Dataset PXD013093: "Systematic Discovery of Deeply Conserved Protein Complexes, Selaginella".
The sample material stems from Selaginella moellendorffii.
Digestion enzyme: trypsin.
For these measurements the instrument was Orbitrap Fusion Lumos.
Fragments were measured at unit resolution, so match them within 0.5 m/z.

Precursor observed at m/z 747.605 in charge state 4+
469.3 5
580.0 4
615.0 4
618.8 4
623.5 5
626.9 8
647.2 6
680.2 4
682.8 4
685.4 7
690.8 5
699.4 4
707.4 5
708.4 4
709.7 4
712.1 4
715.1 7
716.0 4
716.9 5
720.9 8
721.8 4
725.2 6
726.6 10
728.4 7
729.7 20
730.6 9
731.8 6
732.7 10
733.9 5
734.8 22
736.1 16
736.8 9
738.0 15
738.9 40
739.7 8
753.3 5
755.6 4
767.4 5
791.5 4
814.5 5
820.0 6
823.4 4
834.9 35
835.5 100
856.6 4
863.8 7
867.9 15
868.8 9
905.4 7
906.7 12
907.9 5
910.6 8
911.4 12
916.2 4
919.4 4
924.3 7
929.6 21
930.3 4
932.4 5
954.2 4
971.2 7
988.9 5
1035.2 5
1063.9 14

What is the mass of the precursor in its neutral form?
M = (m/z − 1.00728) × 4 = 2986.391 Da.

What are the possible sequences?
QEEVPAAHGQESSGLSSGLESSGFESKPR, very high, 99%

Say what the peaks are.
y14 2+ (734.8); y25 3+ (834.9); y18 2+ (906.7); b9 (919.4); y21 2+ (1063.9)